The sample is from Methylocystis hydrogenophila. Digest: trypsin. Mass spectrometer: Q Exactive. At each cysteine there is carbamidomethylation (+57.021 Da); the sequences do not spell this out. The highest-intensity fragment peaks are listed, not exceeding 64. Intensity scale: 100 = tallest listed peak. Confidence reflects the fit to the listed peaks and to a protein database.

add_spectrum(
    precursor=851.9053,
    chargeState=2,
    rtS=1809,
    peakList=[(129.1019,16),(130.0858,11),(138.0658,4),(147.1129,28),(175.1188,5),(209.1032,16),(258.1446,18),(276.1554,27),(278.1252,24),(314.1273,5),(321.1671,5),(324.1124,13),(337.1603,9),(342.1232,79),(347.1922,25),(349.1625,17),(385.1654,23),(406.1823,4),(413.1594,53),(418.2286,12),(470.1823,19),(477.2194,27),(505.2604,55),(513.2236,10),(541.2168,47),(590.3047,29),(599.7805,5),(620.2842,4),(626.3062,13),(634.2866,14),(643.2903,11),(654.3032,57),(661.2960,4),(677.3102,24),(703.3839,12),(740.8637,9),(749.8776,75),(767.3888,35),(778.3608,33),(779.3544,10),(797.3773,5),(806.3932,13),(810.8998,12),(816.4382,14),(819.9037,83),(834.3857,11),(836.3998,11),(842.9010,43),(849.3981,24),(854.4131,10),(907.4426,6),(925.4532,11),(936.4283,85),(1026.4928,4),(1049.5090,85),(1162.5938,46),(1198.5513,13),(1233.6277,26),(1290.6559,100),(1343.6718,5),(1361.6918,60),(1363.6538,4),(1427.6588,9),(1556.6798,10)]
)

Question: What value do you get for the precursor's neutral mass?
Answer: A neutral mass of 1701.796 Da follows from (m/z − 1.00728) × 2.

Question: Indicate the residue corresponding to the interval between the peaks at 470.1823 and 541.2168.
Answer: They sit 71.0345 apart, and that matches alanine (A) (residue mass 71.0371).

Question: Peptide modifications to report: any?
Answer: Yes, the peptide has oxidation on M1.

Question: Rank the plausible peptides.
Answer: M[Oxidation]GHAGAIISATGDSAAEK, probability 0.98

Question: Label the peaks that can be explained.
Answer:
  147.11 y1
  276.16 y2
  347.19 y3
  418.23 y4
  505.26 y5
  620.28 y6
  677.31 y7
  778.36 y8
  849.40 y9
  936.43 y10
  1049.51 y11
  1162.59 y12
  1233.63 y13
  1290.66 y14
  1361.69 y15
  749.88 y16++
  342.12 b3
  413.16 b4
  470.18 b5
  541.22 b6
  654.30 b7
  767.39 b8
  854.41 b9
  925.45 b10
  1026.49 b11
  1198.55 b13
  599.78 b13++
  643.29 b14++
  1427.66 b16
  129.10 y1-H2O
  130.09 y1-NH3
  258.14 y2-H2O
  1343.67 y15-H2O
  740.86 y16-H2O++
  278.13 b3-CH4SO
  324.11 b3-H2O
  349.16 b4-CH4SO
  406.18 b5-CH4SO
  477.22 b6-CH4SO
  590.30 b7-CH4SO
  703.38 b8-CH4SO
  836.40 b9-H2O
  907.44 b10-H2O
  634.29 b14-H2O++
  1363.65 b16-CH4SO
  314.13 a3
  385.17 a4
  513.22 a6
  626.31 a7
  819.90 p-CH4SO++
  842.90 p-H2O++
  209.10 int HA
  337.16 int HAGA

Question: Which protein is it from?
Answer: Succinate--CoA ligase [ADP-forming] subunit alpha (sucD, A0ABX6EIT5, Methylocystis rosea), residues 249 to 266.

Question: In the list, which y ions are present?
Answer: y1, y2, y3, y4, y5, y6, y7, y8, y9, y10, y11, y12, y13, y14, y15 and y16.